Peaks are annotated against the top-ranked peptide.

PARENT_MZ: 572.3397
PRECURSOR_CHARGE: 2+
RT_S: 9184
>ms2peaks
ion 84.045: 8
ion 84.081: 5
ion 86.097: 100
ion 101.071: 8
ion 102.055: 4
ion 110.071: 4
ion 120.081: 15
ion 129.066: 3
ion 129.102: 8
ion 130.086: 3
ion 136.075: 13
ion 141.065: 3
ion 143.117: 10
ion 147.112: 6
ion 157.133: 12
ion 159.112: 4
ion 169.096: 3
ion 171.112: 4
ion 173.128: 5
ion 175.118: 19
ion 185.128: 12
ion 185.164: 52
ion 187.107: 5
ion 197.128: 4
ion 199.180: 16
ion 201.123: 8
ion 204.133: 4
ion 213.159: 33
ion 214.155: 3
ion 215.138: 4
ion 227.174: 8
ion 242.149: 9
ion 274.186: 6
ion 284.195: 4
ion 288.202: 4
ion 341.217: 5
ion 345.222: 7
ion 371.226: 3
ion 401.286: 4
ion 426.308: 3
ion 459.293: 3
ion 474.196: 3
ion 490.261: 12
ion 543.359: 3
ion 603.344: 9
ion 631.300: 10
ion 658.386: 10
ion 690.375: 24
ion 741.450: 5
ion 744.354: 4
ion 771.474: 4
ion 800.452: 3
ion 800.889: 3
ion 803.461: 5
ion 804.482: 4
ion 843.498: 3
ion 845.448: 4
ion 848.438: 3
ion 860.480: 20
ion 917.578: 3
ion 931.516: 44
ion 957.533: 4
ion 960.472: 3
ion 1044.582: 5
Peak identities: 175.12: y1 +R | 274.19: y2 +V | 490.26: y4 +SE | 603.34: y5 +I | 690.38: y6 +S | 803.46: y7 +L | 860.48: y8 +G | 931.52: y9 +A | 213.16: b2 +VL | 284.20: b3 +A | 341.22: b4 +G | 741.45: b8 | 185.16: a2 | 101.07: internal AG-CO | 129.07: internal AG | 143.12: internal GL-CO | 157.13: internal LA-CO | 171.11: internal GL | 173.13: internal LS-CO | 185.13: internal LA | 201.12: internal LS | 242.15: internal LAG | 371.23: internal GLSI | 84.05: imm. E-H2O | 86.10: imm. L/I | 102.06: imm. E
Peptide matches:
1. VLAGLSISEVR, 99%
PTMs: none
Formula: C50H90N14O16
Mass error: -0.9 ppm
Matched intensity: 68%
Bonds covered: 9 of 10
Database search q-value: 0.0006
Stretches of unproven order: V1-L2

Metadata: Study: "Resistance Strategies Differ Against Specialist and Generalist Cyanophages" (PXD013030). Recorded for this sample: organism: Synechococcus; treatment: cyanophage infection. Digestion protease: trypsin. The instrument was Q Exactive, and the fragmentation method was HCD.